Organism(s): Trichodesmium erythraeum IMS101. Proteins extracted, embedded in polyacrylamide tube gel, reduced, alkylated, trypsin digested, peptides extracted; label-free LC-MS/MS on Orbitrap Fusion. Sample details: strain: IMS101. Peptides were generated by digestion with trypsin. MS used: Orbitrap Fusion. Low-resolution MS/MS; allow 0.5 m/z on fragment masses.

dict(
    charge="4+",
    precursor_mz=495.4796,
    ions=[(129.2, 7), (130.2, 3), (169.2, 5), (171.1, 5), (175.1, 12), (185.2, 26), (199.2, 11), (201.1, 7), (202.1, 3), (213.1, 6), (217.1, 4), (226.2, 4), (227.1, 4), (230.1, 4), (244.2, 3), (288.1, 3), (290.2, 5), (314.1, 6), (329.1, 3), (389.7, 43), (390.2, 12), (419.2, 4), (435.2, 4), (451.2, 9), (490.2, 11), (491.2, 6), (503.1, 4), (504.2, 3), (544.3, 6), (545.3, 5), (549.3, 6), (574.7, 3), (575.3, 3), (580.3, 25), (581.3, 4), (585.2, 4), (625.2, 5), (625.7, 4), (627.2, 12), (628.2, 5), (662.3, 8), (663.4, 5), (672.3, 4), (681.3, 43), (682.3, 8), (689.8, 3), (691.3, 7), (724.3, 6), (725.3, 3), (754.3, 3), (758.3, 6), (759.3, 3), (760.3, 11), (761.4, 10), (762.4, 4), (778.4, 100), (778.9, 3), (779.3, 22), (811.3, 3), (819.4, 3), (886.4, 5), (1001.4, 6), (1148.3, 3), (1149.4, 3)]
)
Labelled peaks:
175.1,y1
290.2,y2
419.2,y3
490.2,y4
627.2,y5
758.3,y6
886.4,y7
1001.4,y8
1148.3,y9
574.7,y9++
625.2,y10++
689.8,y11++
811.3,y13++
199.2,a2
628.2,y5 M+1
759.3,y6 M+1
Proposed peptide: ILMDKETFDQMHAEDR, probability 99%
Mods: none | Molecular formula: C83H131N23O29S2 | Calculated monoisotopic mass: 1977.8924 Da | Matched intensity: 17% | Cleavages seen: 12 of 15 | From protein: Transaldolase (tal, Q119R0) | Species: Trichodesmium erythraeum | Precursor neutral mass: 1977.889 Da